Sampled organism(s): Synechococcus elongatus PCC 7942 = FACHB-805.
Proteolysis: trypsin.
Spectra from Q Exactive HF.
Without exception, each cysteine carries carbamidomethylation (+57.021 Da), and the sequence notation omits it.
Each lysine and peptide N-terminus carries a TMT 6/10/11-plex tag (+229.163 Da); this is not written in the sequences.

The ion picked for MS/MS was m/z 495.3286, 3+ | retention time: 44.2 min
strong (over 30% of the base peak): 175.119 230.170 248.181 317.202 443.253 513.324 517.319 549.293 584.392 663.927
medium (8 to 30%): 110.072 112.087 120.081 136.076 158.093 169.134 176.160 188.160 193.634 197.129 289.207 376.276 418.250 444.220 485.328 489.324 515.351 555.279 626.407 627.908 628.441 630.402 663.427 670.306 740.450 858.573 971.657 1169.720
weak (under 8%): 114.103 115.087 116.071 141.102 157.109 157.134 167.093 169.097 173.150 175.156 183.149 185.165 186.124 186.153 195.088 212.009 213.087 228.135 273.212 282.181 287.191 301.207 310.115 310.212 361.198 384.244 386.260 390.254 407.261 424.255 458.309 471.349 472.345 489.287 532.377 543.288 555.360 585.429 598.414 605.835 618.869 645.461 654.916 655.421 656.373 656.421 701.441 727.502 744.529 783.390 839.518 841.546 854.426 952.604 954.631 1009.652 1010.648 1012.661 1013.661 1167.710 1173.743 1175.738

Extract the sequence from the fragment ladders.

The 3+ precursor ion, m/z 495.3286, has neutral mass 1482.964 Da.

Stepping through the y ions from the C-terminus, beginning from water plus a proton (19.018):
y1 175.119: +156.101 = R
y2 532.377: +357.258 = K(+229.16)
y3 645.461: +113.084 = L/I
y4 744.529: +99.068 = V
y5 858.573: +114.044 = N
y6 971.657: +113.084 = L/I
Last y -> MH+ (whole peptide): 512.31 = a gap consistent with P + W, after taking off the terminal +229.16

The b ions, taken from the N-terminus, build up from a proton (1.007):
b1 317.202: +316.195 = S with the terminal +229.16
b3 513.324: +196.122 = a gap consistent with P + V
b4 626.407: +113.083 = L/I
b5 740.450: +114.043 = N
b6 839.518: +99.068 = V
b7 952.604: +113.086 = L/I
What remains between the final b ion and the whole peptide (MH+, less water)? 513.36 = a gap consistent with K(+229.16) + R

Combined: S(196.122 Da)LNVLKR. These steps give only the mass of each gap. L stands for leucine or isoleucine, which have the same mass.

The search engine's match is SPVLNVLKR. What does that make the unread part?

PV accounts for the 196.122 gap (calc. 196.121).
The whole peptide comes to 1482.965 Da, against 1482.964 measured.

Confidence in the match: 0.99
Marked peaks: R-NH3 immonium (112.087), y1-H2O (157.109), y1-NH3 (158.093), y1 (175.119), whole tag (230.170), a1 (289.207), internal PVL (310.212), b1 (317.202), a2 (386.260), internal PVLN (424.255), a3 (485.328), prec-H2O 3+ (489.324), b3 (513.324), y2-NH3 (515.351), y2 (532.377), y8 2+ (584.392), a4 (598.414), b4 (626.407), y3 (645.461), y4-NH3 (727.502), b5 (740.450), y4 (744.529), b6 (839.518), y5-NH3 (841.546), y5 (858.573), b7 (952.604), y6-NH3 (954.631), y6 (971.657)